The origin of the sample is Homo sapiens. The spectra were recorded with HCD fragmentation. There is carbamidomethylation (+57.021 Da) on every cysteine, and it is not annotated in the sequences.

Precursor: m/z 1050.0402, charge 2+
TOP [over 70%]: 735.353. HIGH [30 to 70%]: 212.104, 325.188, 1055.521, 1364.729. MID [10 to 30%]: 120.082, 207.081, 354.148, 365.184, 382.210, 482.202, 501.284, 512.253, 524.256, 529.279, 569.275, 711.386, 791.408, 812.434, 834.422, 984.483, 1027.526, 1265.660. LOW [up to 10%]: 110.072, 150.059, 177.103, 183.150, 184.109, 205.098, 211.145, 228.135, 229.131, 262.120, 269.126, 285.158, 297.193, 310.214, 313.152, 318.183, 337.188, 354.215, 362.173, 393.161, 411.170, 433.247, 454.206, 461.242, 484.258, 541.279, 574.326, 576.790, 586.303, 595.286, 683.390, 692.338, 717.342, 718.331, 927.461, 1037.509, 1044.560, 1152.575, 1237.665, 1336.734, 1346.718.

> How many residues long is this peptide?
20 residues.

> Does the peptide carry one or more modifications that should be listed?
No, there is none to report.

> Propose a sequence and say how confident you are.
FVDVIHTDGAPIVPNLGFGM
Posterior probability: 0.99

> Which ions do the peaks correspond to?
110.072: Imm-H
120.082: Imm-F
150.059: y1
177.103: internal GF-CO
183.150: internal PI-CO
184.109: internal PN-CO
205.098: internal GF
207.081: y2
211.145: internal PI
212.104: internal PN
228.135: internal NL
262.120: internal GFG
285.158: internal NLG
310.214: internal PIV
318.183: internal LGF
325.188: internal PNL
354.148: y3
362.173: b3
382.210: internal PNLG
393.161: y4-H2O
411.170: y4
433.247: a4
461.242: b4
524.256: y5
529.279: internal PNLGF
574.326: b5
576.790: b11 2+
586.303: internal PNLGFG
683.390: a6
711.386: b6
718.331: y7-NH3
735.353: y7
812.434: b7
834.422: y8
927.461: b8
984.483: b9
1027.526: y10-NH3
1037.509: b10-H2O
1044.560: y10
1055.521: b10
1152.575: b11
1237.665: a12
1265.660: b12
1336.734: a13
1346.718: b13-H2O
1364.729: b13